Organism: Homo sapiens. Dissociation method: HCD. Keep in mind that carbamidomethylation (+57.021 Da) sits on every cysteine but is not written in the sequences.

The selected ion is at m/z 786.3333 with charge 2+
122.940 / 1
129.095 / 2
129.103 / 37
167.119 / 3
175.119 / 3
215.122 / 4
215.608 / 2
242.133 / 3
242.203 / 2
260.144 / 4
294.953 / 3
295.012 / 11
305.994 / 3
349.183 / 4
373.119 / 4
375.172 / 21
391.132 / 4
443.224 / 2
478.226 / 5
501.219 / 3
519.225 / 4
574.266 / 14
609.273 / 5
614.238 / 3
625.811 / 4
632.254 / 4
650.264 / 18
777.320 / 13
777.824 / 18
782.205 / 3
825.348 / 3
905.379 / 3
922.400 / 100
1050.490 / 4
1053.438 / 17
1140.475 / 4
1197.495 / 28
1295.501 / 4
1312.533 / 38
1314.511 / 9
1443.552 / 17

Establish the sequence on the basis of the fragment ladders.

Precursor neutral mass is 1570.652 Da (m/z 786.3333, charge state 2+).

Series: y; read from: C-terminus; start: water plus a proton (19.018):
y1 175.119: +156.101 = R
y3 349.183: +174.064 = possibly S + S
y4 478.226: +129.043 = E
y5 609.273: +131.047 = M
y7 825.348: +216.075 = a gap, perhaps D + T, or E + S
y8 922.400: +97.052 = P
y9 1053.438: +131.038 = M
y10 1140.475: +87.037 = S
y11 1197.495: +57.020 = G
y12 1312.533: +115.038 = D
MH+ - last y ion: 259.13 = a gap, perhaps K + M

b ladder from the N-terminus, baseline proton = 1.007:
b2 260.144: +259.137 = a gap, perhaps K + M
b3 375.172: +115.028 = D
b5 519.225: +144.053 = a gap, perhaps G + S
b6 650.264: +131.039 = M

What the steps support is (259.137 Da)DGSMP(216.075 Da)ME(174.064 Da)R; they leave the rest open.

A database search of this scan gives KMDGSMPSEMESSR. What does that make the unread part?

KM weighs 259.135, for the gap of 259.137.
SE weighs 216.075, for the gap of 216.075.
SS weighs 174.064, for the gap of 174.064.
Whole peptide: calculated 1570.643 Da, measured 1570.652.

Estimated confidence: 99%
Matched peaks: 175.119 -> y1; 242.133 -> b2-H2O; 260.144 -> b2; 349.183 -> y3; 375.172 -> b3; 391.132 -> internal-MDGS; 478.226 -> y4; 501.219 -> b5-H2O; 519.225 -> b5; 609.273 -> y5; 632.254 -> b6-H2O; 650.264 -> b6; 777.320 -> parent-H2O++; 777.824 -> parent-NH3++; 825.348 -> y7; 905.379 -> y8-NH3; 922.400 -> y8; 1053.438 -> y9; 1140.475 -> y10; 1197.495 -> y11; 1295.501 -> y12-NH3; 1312.533 -> y12; 1443.552 -> y13